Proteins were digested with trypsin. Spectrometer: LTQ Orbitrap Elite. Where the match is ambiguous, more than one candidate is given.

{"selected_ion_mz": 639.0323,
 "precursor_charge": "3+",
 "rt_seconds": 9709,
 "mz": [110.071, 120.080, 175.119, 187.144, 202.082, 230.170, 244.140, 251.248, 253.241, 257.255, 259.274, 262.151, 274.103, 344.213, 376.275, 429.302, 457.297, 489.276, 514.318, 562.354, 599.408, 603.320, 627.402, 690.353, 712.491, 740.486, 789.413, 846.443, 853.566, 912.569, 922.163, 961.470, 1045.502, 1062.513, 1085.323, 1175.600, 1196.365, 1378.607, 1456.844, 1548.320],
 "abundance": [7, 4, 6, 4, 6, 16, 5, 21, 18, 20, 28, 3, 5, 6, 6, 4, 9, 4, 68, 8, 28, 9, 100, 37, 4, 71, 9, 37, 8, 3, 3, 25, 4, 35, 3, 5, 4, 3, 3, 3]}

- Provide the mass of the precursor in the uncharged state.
  1914.075 Da. Working: subtract the proton mass 1.00728 from the m/z, then multiply by 3.

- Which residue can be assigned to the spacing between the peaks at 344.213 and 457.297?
  gap=113.084; residue=leucine or isoleucine (L/I); residue mass=113.084

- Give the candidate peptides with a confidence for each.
  - (tmt)-NIGIIITDGVSNINSR	near certain, 99%

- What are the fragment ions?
    175.119 y1
  262.151 y2
  489.276 y4
  603.320 y5
  690.353 y6
  789.413 y7
  846.443 y8
  961.470 y9
  1062.513 y10
  1175.600 y11
  344.213 b1
  457.297 b2
  514.318 b3
  627.402 b4
  740.486 b5
  853.566 b6
  244.140 y2-H2O
  429.302 a2
  599.408 a4
  712.491 a5
  202.082 internal SN
  274.103 internal TDG
  230.170 whole tag

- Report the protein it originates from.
  Collagen, type VI, alpha (MGAL_10B022863, A0A8B6H779), residues 4512 to 4527.

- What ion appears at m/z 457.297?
  The ion at m/z 457.297 is b2, corresponding to the first 2 residues (NI), charge 1+.

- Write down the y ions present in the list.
  y1, y2, y4, y5, y6, y7, y8, y9, y10 and y11.

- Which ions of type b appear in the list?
  b1, b2, b3, b4, b5 and b6.